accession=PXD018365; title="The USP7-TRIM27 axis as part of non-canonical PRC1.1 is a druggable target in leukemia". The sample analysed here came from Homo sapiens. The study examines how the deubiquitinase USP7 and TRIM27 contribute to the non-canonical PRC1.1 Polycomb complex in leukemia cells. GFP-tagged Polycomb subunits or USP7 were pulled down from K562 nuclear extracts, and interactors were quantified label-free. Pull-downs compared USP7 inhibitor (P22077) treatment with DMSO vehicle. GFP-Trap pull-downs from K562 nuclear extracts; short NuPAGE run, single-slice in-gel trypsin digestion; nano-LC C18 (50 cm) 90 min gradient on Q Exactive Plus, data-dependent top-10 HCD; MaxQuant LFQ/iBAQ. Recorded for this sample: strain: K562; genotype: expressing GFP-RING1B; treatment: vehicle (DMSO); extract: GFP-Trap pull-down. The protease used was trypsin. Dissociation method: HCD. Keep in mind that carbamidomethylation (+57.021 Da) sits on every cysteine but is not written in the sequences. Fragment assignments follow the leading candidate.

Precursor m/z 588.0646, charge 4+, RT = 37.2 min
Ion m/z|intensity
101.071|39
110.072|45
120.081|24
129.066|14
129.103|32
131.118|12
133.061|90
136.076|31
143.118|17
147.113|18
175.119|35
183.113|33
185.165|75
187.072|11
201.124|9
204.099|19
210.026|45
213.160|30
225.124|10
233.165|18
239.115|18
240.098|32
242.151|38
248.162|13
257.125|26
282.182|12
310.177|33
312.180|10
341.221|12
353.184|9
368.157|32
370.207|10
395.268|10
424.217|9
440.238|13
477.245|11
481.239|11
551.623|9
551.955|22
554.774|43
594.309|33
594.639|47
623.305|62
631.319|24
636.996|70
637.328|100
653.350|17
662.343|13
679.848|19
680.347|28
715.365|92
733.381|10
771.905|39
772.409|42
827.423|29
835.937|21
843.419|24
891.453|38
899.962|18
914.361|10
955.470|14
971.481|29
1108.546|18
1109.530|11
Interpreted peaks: 175.119 y1 +R; 312.180 y2 +H; 440.238 y3 +Q; 715.365 y5 +QF; 843.419 y6 +Q; 971.481 y7 +Q; 1108.546 y8 +H; 554.774 y8²⁺; 623.305 y9²⁺ +H; 679.848 y10²⁺ +I; 477.245 y11³⁺ +A; 771.905 y12²⁺ +I; 835.937 y13²⁺ +Q; 899.962 y14²⁺ +Q; 310.177 b3 +[Gln->pyro-Glu]-QVV; 827.423 y13-NH3²⁺; 891.453 y14-NH3²⁺; 662.343 b6-NH3; 183.113 a2; 282.182 a3; 185.165 int(VI-CO); 213.160 int(VI); 242.151 int(IQ); 257.125 int(QQ); 341.221 int(VIQ); 370.207 int(IQQ); 101.071 Imm-Q; 110.072 Imm-H; 120.081 Imm-F; 680.347 y10²⁺+i; 772.409 y12²⁺+i
Sequence: [Gln->pyro-Glu]-QVVIQQQIAIHHQQQFQHR (confident)
PTMs: cyclisation to pyroglutamate on the N-terminus | Calculated monoisotopic mass: 2348.2250 Da | Matched intensity: 54% | Bonds covered: 14 of 18 | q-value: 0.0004 | Observed mass: 2348.229 Da